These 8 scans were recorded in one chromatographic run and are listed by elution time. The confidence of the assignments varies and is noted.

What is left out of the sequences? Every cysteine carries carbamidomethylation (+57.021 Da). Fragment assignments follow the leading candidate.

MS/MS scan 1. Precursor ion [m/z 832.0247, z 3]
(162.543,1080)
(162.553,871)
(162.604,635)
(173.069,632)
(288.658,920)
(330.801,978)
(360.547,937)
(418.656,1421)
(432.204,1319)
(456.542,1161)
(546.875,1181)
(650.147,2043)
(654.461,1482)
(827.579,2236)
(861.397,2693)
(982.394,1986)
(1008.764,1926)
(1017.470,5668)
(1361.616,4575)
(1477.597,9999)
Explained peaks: none made
Best match: unknown
Observed mass: 2493.052 Da

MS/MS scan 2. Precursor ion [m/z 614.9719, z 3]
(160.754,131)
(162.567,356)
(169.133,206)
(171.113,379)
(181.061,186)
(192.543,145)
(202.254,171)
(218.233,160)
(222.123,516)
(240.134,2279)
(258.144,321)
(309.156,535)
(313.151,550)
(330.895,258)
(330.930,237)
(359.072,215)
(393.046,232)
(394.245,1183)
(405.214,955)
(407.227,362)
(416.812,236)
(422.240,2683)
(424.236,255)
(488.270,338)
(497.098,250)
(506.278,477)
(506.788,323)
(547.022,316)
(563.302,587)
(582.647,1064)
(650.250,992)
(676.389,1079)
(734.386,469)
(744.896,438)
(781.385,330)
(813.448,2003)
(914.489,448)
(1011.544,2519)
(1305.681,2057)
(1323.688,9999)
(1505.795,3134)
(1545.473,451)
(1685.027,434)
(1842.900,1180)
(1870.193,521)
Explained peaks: none made
Best match: none found
Observed mass: 1841.894 Da

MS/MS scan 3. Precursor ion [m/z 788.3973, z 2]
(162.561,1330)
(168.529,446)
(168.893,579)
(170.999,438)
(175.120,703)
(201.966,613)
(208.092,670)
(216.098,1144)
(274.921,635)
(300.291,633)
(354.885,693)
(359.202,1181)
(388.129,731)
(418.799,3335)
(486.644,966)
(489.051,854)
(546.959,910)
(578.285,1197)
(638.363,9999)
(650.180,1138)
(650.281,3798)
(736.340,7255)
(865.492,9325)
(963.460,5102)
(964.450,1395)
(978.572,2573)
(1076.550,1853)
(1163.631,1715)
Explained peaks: none made
Best match: no confident match
Observed mass: 1574.780 Da

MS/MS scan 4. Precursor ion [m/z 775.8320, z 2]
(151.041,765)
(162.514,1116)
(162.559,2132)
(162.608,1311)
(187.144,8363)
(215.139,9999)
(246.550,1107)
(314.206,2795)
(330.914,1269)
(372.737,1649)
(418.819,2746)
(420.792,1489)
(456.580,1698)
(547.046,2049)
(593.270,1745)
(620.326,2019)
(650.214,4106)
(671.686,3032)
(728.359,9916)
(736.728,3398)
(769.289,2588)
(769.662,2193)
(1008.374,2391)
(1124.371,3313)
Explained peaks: {"187.144": "a2", "215.139": "b2", "314.206": "b3", "769.289": "y6", "1124.371": "y9"}
Best match: TLVLSTS(ph)PTS(ph)PCK [0.25]; TLVLS(ph)TSPTS(ph)PCK [0.25]
These differ only in where the modification sits.
Observed mass: 1549.649 Da

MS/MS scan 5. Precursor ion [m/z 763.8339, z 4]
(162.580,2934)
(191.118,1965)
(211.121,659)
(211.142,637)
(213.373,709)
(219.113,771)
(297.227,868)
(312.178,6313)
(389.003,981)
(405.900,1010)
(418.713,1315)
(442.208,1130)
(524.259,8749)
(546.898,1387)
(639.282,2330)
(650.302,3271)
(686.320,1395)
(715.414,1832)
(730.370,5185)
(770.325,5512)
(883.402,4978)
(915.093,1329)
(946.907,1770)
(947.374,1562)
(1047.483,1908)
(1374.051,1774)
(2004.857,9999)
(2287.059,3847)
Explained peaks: {"191.118": "a2", "219.113": "b2", "312.178": "y2", "442.208": "y7++", "524.259": "y4", "639.282": "y5", "770.325": "y6", "883.402": "y7", "947.374": "b15++"}
Best match: AFYDS(ph)EEERKVEQSDLYIMDPDHR [0.35]; AFY(ph)DSEEERKVEQSDLYIMDPDHR [0.25]; AFYDSEEERKVEQS(ph)DLYIMDPDHR [0.25]
These differ only in where the modification sits.
From protein: AP-3 complex subunit beta (LOC113095292, A0A6P6P6L5) | Position in protein: 281-304 | Observed mass: 3051.306 Da

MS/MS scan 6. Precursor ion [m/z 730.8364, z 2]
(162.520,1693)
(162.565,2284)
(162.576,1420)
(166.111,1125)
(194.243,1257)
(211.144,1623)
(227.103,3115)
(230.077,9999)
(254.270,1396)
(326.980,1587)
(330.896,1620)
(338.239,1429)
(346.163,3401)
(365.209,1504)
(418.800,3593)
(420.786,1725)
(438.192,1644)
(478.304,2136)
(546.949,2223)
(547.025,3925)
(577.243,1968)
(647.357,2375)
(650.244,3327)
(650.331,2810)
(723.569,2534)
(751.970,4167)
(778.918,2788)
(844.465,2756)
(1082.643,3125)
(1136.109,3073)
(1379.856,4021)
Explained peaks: none made
Best match: no reliable match
Observed mass: 1459.658 Da

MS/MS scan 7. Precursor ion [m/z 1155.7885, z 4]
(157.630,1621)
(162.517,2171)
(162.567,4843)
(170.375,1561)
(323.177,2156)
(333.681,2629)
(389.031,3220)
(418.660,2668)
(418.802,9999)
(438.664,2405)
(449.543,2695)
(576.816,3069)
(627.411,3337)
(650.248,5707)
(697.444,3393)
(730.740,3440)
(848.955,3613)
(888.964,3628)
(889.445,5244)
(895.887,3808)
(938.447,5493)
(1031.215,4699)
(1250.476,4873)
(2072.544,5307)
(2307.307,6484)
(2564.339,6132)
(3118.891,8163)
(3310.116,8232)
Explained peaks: none made
Best match: no confident match
Observed mass: 4619.125 Da

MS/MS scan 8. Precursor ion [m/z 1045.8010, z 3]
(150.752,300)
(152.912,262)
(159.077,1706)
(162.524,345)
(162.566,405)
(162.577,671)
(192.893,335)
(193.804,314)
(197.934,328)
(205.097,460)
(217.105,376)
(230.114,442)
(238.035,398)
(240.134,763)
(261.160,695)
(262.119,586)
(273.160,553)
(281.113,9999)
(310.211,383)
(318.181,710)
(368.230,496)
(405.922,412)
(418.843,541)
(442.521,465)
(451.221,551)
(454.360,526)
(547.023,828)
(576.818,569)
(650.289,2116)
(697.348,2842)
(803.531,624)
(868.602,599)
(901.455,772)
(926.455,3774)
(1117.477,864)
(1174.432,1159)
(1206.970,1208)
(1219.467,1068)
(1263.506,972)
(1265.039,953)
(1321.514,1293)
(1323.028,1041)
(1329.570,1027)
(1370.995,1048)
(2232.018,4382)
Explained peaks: none made
Best match: no confident match
Observed mass: 3134.381 Da

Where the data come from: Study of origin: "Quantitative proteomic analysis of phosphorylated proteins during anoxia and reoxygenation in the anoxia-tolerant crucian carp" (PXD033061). This one is from Carassius carassius. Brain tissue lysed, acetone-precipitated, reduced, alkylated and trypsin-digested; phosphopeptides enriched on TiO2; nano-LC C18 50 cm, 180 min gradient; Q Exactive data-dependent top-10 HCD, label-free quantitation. Conditions of this sample: material: brain; extract: phosphopeptides (TiO2 enrichment). The protease here was trypsin. The instrument was Q Exactive.